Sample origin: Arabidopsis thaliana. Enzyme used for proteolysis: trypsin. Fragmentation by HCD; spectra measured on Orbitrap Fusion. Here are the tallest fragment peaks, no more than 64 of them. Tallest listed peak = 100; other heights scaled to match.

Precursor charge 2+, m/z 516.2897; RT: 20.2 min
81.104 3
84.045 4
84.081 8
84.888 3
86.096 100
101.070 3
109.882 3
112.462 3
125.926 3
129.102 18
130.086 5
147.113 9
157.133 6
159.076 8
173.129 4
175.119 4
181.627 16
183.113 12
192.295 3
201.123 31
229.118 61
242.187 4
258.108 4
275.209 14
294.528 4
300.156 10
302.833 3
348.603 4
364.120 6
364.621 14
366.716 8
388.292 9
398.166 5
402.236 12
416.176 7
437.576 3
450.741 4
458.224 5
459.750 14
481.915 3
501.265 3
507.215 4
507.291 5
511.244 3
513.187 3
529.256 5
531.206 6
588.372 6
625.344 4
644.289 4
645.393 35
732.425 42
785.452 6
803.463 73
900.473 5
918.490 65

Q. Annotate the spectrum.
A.
- E-H2O immonium, 84.045
- K-NH3 immonium, 84.081
- L/I immonium, 86.096
- y1-H2O, 129.102
- y1-NH3, 130.086
- y1, 147.113
- int. AS, 159.076
- a2, 201.123
- b2, 229.118
- int. IK, 242.187
- int. GAE, 258.108
- y2, 275.209
- b3, 300.156
- y7++, 366.716
- y3, 388.292
- y8++, 402.236
- y9-H2O++, 450.741
- y9++, 459.750
- parent-H2O++, 507.291
- y5, 588.372
- b7, 644.289
- y6, 645.393
- y7, 732.425
- y8-H2O, 785.452
- y8, 803.463
- y9-H2O, 900.473
- y9, 918.490

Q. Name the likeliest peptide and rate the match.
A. IDASGAEIKK
P(correct): 0.99

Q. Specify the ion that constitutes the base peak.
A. Identity of m/z 86.096: L/I immonium - the immonium ion of leucine or isoleucine.

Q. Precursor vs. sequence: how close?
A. The mass error is -1.0 ppm, as the calculated m/z is 516.2902.

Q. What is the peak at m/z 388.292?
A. That peak, m/z 388.292, is y3: the last 3 residues (IKK), charge 1+.